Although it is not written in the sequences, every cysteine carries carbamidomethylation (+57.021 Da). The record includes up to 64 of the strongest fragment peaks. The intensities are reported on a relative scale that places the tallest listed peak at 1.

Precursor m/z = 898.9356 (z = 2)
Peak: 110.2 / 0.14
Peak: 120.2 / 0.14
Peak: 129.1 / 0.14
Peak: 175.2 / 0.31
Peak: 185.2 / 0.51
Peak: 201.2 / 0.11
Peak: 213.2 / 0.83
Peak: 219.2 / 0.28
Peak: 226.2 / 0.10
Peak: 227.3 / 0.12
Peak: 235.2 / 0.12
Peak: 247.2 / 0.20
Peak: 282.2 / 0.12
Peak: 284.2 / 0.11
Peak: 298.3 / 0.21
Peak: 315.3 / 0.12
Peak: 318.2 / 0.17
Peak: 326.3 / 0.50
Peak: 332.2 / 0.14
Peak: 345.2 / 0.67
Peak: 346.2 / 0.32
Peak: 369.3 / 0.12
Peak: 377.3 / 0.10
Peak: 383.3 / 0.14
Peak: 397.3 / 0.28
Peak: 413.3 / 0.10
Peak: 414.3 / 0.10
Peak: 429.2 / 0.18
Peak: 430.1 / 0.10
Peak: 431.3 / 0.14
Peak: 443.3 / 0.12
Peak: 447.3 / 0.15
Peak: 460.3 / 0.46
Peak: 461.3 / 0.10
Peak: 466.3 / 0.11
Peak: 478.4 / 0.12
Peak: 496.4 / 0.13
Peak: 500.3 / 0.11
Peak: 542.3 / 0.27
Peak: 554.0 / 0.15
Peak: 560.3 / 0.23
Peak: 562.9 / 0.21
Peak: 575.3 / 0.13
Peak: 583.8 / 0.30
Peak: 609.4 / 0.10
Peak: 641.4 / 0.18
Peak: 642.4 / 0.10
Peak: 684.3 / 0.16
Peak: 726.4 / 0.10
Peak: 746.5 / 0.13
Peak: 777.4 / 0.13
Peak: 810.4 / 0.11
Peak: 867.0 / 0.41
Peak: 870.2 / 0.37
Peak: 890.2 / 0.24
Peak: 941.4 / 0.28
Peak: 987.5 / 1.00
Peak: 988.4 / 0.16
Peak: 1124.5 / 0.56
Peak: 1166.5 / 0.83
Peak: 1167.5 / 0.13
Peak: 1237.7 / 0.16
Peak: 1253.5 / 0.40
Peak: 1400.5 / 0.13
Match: VLLAFSPQAGECFSDR
Chance of being right: 0.99
PTMs: only the fixed ones
Monoisotopic mass: 1795.8563 Da
Precursor mass error: +0.2 ppm
Explained intensity: 39%
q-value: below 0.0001
Order taken from the database: V1-L2, P7-Q8, G10-E11, C12-F13, S14-D15
Peak identities: 120.2 [F immonium], 175.2 [y1+], 185.2 [a2+], 213.2 [b2+], 298.3 [a3+], 326.3 [b3+], 369.3 [a4+], 377.3 [y3+], 397.3 [b4+], 583.8 [y10++], 684.3 [y5+], 870.2 [y7+], 890.2 [prec-H2O++], 941.4 [y8+], 1166.5 [y10+], 1167.5 [y10+ M+1], 1253.5 [y11+], 1400.5 [y12+]

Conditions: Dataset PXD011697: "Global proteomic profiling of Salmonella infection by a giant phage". The sample was taken from Salmonella phage SPN3US. The sample: material: cells; medium: M9CA medium with glucose. Protease for the digest: trypsin. MS instrument: Orbitrap Fusion Lumos. MS2 resolution: low (0.5 m/z tolerance).